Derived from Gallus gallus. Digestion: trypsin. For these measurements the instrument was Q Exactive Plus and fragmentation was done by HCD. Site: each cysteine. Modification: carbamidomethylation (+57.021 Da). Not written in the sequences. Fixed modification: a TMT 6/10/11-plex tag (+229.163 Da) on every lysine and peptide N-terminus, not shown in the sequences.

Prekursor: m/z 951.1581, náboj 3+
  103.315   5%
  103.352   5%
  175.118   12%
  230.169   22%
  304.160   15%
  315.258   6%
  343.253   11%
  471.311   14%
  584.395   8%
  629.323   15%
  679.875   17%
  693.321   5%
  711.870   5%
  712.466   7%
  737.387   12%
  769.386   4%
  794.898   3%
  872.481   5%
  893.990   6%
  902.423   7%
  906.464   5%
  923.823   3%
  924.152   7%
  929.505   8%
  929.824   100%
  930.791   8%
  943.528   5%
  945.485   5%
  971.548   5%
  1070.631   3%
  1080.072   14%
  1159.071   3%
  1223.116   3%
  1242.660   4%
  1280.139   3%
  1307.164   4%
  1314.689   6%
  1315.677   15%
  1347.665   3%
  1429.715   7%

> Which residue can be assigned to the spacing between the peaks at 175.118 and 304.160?
The distance between the peaks is 129.042, which fits the residue mass of glutamate (E), 129.043.

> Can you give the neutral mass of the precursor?
The neutral mass is 2850.452 Da, from (m/z − 1.00728) × 3.

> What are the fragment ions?
175.118 is y1 +R; 304.160 is y2 +E; 693.321 is y5 +M(+15.99)LE; 711.870 is y10++; 769.386 is y11++ +D; 343.253 is b1 +L; 471.311 is b2 +Q; 584.395 is b3 +I; 872.481 is b5 +QC; 971.548 is b6 +V; 1314.689 is b9 +VED; 1429.715 is b10 +D; 893.990 is b11++ +K; 943.528 is b12++ +V; 1080.072 is b15++ +GTD; 629.323 is y5-CH4SO; 902.423 is y8-CH4SO; 679.875 is y10-CH4SO++; 737.387 is y11-CH4SO++; 315.258 is a1; 929.824 is prec-CH4SO+++; 945.485 is prec-NH3+++; 230.169 is cleaved tag

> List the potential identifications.
#1 LQIQCVVEDDKVGTDM(+15.99)LEER [0.99]

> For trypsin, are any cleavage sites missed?
No cut occurred after K11, so the count is 1.